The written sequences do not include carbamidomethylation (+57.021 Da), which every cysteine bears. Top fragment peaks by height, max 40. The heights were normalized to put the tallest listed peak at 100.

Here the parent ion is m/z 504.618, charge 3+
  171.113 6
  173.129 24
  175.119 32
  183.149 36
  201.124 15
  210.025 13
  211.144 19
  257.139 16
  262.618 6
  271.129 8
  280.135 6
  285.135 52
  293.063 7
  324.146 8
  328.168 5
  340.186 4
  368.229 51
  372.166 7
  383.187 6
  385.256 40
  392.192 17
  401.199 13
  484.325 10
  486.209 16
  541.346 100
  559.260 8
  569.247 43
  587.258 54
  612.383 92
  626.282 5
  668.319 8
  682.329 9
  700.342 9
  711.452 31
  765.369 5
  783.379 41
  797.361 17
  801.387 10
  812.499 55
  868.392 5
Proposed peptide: HFSNTITVAGVPIR
How sure: 99%
Modifications: none
Matched intensity: 89%
Bonds covered: 11 of 13
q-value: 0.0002
Protein match: Saxitoxin and tetrodotoxin-binding protein 1 (LOC106611802, A0A1S3SU51)
Species: Salmo salar
Neutral mass: 1510.832 Da
Matched peaks: 171.11 (int(VA)), 173.13 (int(TV-CO)), 175.12 (y(1)), 183.15 (int(PI-CO)), 201.12 (int(TV)), 211.14 (int(PI)), 257.14 (a(2)), 285.14 (b(2)), 368.23 (y(3)-NH3), 372.17 (b(3)), 385.26 (y(3)), 392.19 (b(7)-H2O²⁺), 401.20 (b(7)²⁺), 484.33 (y(4)), 486.21 (b(4)), 541.35 (y(5)), 559.26 (a(5)), 569.25 (b(5)-H2O), 587.26 (b(5)), 612.38 (y(6)), 682.33 (b(6)-H2O), 700.34 (b(6)), 711.45 (y(7)), 783.38 (b(7)-H2O), 801.39 (b(7)), 812.50 (y(8))

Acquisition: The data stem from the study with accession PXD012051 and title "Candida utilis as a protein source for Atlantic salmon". This sample is of Salmo salar origin. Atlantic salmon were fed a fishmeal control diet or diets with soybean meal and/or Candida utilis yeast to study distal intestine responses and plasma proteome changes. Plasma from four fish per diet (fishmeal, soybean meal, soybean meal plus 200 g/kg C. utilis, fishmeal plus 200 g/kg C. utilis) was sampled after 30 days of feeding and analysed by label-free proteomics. Experimental condition: material: blood plasma. The protease used was trypsin. The instrument was Q Exactive.